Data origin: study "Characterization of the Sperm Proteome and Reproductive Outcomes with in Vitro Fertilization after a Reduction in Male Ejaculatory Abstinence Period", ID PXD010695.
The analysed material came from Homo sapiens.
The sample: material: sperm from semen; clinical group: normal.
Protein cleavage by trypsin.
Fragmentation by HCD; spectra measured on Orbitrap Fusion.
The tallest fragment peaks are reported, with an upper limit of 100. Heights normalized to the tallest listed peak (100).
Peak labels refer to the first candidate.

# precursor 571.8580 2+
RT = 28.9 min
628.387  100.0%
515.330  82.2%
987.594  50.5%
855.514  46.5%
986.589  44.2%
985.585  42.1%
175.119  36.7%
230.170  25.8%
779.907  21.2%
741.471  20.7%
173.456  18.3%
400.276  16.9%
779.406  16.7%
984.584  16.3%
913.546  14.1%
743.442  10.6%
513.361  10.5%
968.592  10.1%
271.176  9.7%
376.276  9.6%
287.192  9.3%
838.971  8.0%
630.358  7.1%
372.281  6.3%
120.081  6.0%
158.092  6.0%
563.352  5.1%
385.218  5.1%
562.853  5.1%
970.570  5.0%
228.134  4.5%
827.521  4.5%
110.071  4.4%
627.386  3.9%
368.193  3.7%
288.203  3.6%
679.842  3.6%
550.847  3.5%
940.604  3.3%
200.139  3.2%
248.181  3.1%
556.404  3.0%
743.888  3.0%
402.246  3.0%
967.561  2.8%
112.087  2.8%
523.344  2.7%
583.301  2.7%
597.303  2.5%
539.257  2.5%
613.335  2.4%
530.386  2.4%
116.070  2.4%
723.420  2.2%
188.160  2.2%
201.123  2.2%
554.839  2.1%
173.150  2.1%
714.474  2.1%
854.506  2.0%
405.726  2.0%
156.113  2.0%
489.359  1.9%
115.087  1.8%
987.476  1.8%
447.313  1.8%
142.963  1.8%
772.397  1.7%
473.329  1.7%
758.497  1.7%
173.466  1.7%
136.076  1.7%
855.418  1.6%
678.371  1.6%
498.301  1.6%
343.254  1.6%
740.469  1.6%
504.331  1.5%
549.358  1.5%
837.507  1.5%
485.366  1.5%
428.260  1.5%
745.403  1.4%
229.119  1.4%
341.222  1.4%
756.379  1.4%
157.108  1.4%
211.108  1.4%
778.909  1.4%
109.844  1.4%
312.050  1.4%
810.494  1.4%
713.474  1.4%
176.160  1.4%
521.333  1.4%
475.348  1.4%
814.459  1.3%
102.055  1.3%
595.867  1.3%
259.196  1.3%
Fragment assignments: 175.12 = y1, 288.20 = y2, 402.25 = y3, 515.33 = y4, 630.36 = y5, 743.44 = y6, 287.19 = b1, 400.28 = b2, 513.36 = b3, 628.39 = b4, 741.47 = b5, 855.51 = b6, 968.59 = b7, 157.11 = y1-H2O, 158.09 = y1-NH3, 271.18 = y2-NH3, 385.22 = y3-NH3, 498.30 = y4-NH3, 613.34 = y5-NH3, 837.51 = b6-H2O, 259.20 = a1, 372.28 = a2, 485.37 = a3, 713.47 = a5, 827.52 = a6, 940.60 = a7, 562.85 = precursor-H2O²⁺, 200.14 = internal LN-CO, 201.12 = internal LD-CO, 228.13 = internal LN, 229.12 = internal LD, 112.09 = immonium R-NH3, 230.17 = cleaved tag, 563.35 = precursor-H2O²⁺ 13C
Putative peptide: (tmt)-GILDLNLR
Est. probability: 99%
Modifications: a TMT 6/10/11-plex tag on the N-terminus | Chemical formula: C48[13C]4H92N13[15N]O14 | Calculated monoisotopic mass: 1141.7022 Da | Bond coverage: 7 of 7 | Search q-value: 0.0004 | Protein: Coiled-coil domain-containing protein 146 (CCDC146, Q8IYE0) | Organism: Homo sapiens | Precursor neutral mass: 1141.701 Da